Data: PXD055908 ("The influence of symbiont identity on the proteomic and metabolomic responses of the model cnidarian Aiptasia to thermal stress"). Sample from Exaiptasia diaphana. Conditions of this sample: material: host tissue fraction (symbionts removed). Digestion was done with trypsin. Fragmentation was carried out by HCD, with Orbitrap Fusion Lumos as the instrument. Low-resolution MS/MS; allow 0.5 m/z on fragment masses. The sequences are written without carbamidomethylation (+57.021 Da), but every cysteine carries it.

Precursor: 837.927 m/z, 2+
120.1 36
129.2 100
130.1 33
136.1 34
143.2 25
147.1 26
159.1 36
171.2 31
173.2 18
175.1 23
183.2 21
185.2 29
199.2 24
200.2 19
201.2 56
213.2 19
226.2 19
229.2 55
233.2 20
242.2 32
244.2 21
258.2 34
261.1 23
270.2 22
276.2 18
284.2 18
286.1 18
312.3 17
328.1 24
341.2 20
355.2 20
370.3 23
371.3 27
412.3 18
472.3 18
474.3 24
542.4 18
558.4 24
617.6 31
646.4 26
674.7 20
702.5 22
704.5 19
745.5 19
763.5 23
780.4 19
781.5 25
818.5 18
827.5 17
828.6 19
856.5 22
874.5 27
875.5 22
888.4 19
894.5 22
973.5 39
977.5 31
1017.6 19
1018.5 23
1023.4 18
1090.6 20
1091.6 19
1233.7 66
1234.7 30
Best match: DLVNPYVEVSFAGHK
Confidence: high, 99%
Mods: none
Elemental formula: C77H115N19O23
Monoisotopic mass: 1673.8413 Da
Share of listed intensity explained: 38%
Bonds covered: 12 of 14
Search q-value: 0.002
Species: Exaiptasia diaphana
Observed mass: 1673.839 Da
Stretches of unproven order: P5-Y6, S10-F11
Fragment matches: [(129.2, "y1-H2O"), (1233.7, "y11"), (201.2, "a2"), (229.2, "b2"), (973.5, "y9"), (120.1, "imm(F)"), (136.1, "imm(Y)"), (617.6, "y11(2+)"), (1234.7, "y11 13C"), (874.5, "y8"), (147.1, "y1"), (646.4, "y6"), (328.1, "b3"), (341.2, "y3"), (745.5, "y7"), (780.4, "y14(2+)"), (284.2, "y2"), (412.3, "y4")]